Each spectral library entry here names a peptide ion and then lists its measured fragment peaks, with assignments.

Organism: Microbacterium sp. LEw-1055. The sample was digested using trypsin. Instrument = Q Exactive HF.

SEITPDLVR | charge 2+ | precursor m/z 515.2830
72.081 107 = imm V
74.061 38 = imm T
84.045 34 = imm E-18
84.081 59
86.097 999 = imm L/I
102.056 36 = imm E
110.071 111
120.081 45
126.055 166
129.102 42
136.076 43
142.122 51
144.066 34
154.050 119
171.076 161
175.119 267 = y1
183.114 59
187.144 60 = internal-IT-28
189.087 692 = a2
199.107 41 = internal-TP
201.124 113
213.088 50 = internal-PD
215.140 214 = internal-IT
217.082 731 = b2
227.103 193
326.172 108 = internal-PDL
330.165 47 = b3
387.272 321 = y3
502.299 37 = y4
582.320 38 = y5-17
599.352 548 = y5
656.371 98
700.398 217 = y6
813.482 241 = y7
How sure: 99%

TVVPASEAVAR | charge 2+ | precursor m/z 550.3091
84.081 25
86.097 150
101.071 87
128.108 23
129.103 26
141.103 151 = internal-PA-28
143.118 161 = internal-AV-28
169.097 118 = internal-PA
169.134 39 = internal-VP-28
171.113 40 = internal-AV
173.128 999 = a2
175.119 142 = y1
197.129 41 = internal-VP
201.123 980 = b2
228.135 45
331.209 29
416.261 92 = y4
456.209 29 = internal-PASEA
557.305 192
632.340 202 = y6
703.374 157 = y7
800.425 477 = y8
899.496 36 = y9
How sure: 99%

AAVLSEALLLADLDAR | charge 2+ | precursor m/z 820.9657
143.082 112 = b2
175.120 153 = y1
197.128 133
242.150 398 = b3
246.157 999 = y2
270.111 100
474.267 271 = y4
571.310 98 = b6
589.296 107 = y5
660.330 155 = y6
773.418 391 = y7
886.498 242 = y8
999.588 108 = y9
1070.620 159 = y10
1199.668 115 = y11
1286.691 141 = y12
How sure: 99%